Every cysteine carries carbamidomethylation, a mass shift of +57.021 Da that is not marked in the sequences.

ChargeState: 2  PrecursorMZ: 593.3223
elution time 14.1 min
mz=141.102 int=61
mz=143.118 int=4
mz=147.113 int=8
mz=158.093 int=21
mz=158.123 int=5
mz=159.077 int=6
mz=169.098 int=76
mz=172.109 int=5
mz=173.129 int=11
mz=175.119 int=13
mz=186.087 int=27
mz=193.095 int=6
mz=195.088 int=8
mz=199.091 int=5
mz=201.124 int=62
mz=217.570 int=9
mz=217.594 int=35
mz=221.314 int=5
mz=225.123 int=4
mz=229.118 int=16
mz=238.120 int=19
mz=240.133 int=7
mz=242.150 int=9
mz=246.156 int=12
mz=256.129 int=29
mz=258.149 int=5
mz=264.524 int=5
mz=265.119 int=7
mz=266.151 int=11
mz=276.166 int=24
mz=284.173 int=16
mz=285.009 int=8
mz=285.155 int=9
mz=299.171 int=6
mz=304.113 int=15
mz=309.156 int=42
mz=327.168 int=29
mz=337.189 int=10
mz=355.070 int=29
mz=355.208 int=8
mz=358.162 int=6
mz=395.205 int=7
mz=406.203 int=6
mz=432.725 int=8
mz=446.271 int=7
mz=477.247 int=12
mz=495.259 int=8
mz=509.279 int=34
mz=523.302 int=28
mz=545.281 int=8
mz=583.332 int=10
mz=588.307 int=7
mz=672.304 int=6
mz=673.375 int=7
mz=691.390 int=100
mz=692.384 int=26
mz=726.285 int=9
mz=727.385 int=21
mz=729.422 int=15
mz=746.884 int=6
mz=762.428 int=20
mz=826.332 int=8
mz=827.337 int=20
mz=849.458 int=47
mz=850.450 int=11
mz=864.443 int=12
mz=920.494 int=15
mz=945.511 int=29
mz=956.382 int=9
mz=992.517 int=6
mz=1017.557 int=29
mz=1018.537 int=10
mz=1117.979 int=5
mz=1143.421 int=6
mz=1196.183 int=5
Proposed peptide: PAPASAPAPAAHK
Reliability: very high
Calculated monoisotopic mass: 1184.6302 Da | Error: -0.1 ppm | Share of listed intensity explained: 46% | Backbone bonds with an ion: 9 of 12 | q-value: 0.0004 | Species: Bos taurus | Measured neutral mass: 1184.630 Da | Termini: one end was not made by the enzyme
Fragment assignments: y7 = 691.390, b2 = 169.098, a2 = 141.102, y9 = 849.458, y11^2+ = 509.279, y11 = 1017.557, internal-PAS = 256.129, internal-APAS = 327.168, y5 = 523.302, y8 = 762.428, internal-PAS-H2O = 238.120, y2 = 284.173, y10 = 920.494, b6-H2O = 477.247, b3 = 266.151, b4 = 337.189, internal-PAPAAH = 545.281, b6 = 495.259, y1 = 147.113, y3 = 355.208, internal-APA = 240.133

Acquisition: Species of origin: Bos taurus. The study asks how an enhanced plane of nutrition in early life affects the anterior pituitary proteome of heifer calves. Calves were fed a high or moderate plane of nutrition from 3 to 21 weeks of age. Anterior pituitary tissue was then harvested for label-free proteomics. Frozen pituitary tissue was bead-homogenised and the protein extracted, then digested with the PreOmics iST kit. Label-free LC-MS/MS used an M-Class UPLC coupled to a Q Exactive HF-X in random order. Proteins were quantified with MaxQuant. Sample conditions: material: anterior pituitary; treatment: high plane of nutrition; time: 21 weeks of age. For digestion, trypsin was used. How were the ions fragmented? By HCD.